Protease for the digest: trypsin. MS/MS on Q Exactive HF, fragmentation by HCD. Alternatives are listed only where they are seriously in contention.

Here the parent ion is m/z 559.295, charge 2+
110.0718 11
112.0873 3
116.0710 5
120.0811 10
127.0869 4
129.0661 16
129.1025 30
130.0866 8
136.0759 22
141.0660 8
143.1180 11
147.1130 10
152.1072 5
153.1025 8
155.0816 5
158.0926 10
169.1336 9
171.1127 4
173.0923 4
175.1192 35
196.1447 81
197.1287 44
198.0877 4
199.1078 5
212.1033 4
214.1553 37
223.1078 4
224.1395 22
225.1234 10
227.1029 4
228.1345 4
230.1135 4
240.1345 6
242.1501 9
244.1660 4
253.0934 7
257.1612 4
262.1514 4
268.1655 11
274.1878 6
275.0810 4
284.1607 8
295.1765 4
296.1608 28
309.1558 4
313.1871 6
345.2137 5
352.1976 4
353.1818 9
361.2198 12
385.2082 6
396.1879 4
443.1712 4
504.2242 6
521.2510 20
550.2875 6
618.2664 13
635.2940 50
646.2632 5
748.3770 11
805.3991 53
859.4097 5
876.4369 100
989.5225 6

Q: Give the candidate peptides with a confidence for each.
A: QLAGLNC[+57.0215]SVR
Match confidence: 99%
Competing matches: nothing close

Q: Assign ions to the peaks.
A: 876.44 -> y8; 805.40 -> y7; 635.29 -> y5; 214.16 -> a2; 175.12 -> y1; 296.16 -> b3-NH3; 224.14 -> b2-H2O; 521.25 -> y4; 129.07 -> internal AG; 618.27 -> y5-NH3; 361.22 -> y3; 748.38 -> y6; 143.12 -> internal GL-CO; 158.09 -> y1-NH3; 225.12 -> b2-NH3; 353.18 -> b4-NH3; 242.15 -> b2; 989.52 -> y9; 313.19 -> b3; 274.19 -> y2; 550.29 -> prec-H2O++; 504.22 -> y4-NH3; 859.41 -> y8-NH3; 257.16 -> y2-NH3; 295.18 -> b3-H2O; 171.11 -> internal GL; 352.20 -> b4-H2O; 275.08 -> internal NC[+57.0215]; 228.13 -> internal LN; 112.09 -> imm R-NH3

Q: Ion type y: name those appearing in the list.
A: y1, y2, y3, y4, y5, y6, y7, y8 and y9.

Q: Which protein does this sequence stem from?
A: Nuclear pore complex protein Nup50 (Nup50, Q9JIH2), residues 158 to 167.